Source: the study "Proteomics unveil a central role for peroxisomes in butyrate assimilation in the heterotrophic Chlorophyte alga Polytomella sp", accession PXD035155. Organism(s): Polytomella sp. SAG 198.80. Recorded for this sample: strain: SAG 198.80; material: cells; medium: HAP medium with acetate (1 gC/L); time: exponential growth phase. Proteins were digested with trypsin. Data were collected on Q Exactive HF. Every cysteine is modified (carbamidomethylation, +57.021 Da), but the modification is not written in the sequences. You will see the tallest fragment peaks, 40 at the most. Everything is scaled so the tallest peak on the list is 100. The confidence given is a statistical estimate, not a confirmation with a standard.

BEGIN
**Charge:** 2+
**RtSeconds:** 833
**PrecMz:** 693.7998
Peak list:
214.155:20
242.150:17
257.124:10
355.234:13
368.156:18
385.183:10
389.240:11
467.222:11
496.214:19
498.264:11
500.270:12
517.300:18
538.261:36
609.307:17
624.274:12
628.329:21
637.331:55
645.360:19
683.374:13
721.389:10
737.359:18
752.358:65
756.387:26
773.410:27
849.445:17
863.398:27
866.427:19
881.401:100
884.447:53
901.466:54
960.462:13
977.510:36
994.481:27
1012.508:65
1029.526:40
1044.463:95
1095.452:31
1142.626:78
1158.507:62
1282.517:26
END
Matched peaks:
m/z 467.22: y(3) +YER
m/z 538.26: y(4) +A
m/z 637.33: y(5) +V
m/z 752.36: y(6) +D
m/z 881.40: y(7) +E
m/z 1044.46: y(8) +Y
m/z 1158.51: y(9) +N
m/z 863.40: y(7)-H2O
Top candidate: NNNYEDVAYER
Confidence: firm
Competing matches: n/a
Mass error: +0.2 ppm
Cleavages seen: 7 of 10
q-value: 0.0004
Precursor neutral mass: 1385.585 Da
Probably mixed in: QLLQQQQQLEK (2+, m/z 692.38): b(2) 242.15, b(3) 355.23, y(3) 389.24, y(4) 517.30, y(5) 645.36, y(6) 773.41, y(8) 1029.53